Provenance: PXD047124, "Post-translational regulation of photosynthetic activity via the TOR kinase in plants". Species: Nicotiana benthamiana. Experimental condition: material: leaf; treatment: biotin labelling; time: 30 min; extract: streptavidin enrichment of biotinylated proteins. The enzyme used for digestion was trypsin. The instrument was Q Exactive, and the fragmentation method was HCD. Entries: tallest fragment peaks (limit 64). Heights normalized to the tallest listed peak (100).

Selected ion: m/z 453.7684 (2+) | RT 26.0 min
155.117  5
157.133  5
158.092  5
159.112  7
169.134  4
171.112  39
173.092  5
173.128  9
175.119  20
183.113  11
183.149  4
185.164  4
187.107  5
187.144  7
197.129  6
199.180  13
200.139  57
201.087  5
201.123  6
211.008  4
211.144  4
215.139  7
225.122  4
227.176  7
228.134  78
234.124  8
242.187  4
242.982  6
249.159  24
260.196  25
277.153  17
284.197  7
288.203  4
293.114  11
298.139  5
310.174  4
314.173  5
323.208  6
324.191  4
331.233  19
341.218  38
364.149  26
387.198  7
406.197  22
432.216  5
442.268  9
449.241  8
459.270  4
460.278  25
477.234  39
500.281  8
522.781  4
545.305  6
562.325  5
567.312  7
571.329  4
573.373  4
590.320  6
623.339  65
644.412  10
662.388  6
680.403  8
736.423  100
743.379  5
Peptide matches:
1. GILYEAIK	very high
Elemental formula: C43H71N9O12
Error: +0.0 ppm
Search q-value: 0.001
Measured neutral mass: 905.522 Da
Order taken from the database: G1-I2, I7-K8
Interpreted peaks: b2 171.112, y2-H2O 242.187, y2 260.196, b3 284.197, int. EAI 314.173, y3 331.233, int. YEA 364.149, int. LYE 406.197, y4-H2O 442.268, y4 460.278, int. LYEA 477.234, y5 623.339, y6 736.423